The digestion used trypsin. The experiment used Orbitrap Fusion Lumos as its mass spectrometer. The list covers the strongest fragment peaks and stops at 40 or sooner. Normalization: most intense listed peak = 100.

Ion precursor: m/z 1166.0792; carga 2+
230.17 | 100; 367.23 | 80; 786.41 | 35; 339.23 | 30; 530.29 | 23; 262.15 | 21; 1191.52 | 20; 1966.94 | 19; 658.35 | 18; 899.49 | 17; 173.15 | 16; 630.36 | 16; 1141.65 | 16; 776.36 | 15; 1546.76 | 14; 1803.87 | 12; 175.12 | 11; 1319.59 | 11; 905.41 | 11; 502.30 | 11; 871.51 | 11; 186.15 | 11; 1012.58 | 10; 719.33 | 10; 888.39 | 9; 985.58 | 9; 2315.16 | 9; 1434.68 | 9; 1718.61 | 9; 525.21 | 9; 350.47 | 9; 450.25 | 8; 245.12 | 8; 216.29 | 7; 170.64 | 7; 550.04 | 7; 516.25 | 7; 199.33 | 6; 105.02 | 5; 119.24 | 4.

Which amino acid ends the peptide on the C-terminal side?
R (arginine).

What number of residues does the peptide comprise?
18 amino acid residues.

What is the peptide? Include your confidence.
[+229.1629]-HYQQLLQSAEQGAQEESR
How sure: near certain
Alternative assignments: none

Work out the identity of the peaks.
{"tag ion": 230.17, "b1": 367.23, "b4": 786.41, "a1": 339.23, "b2": 530.29, "y2": 262.15, "y11": 1191.52, "b3": 658.35, "b5": 899.49, "a3": 630.36, "y7": 776.36, "y1": 175.12, "y12": 1319.59, "a2": 502.30, "b6": 1012.58, "y6": 719.33, "y2-NH3": 245.12}

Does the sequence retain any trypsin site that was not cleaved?
None.

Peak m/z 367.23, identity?
The peak at m/z 367.23 comes from b1, that is, the first residue (H), charge 1+.

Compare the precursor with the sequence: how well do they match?
The error is -0.7 ppm relative to the theoretical m/z of 1166.0800.

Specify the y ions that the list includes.
y1, y2, y6, y7, y11 and y12.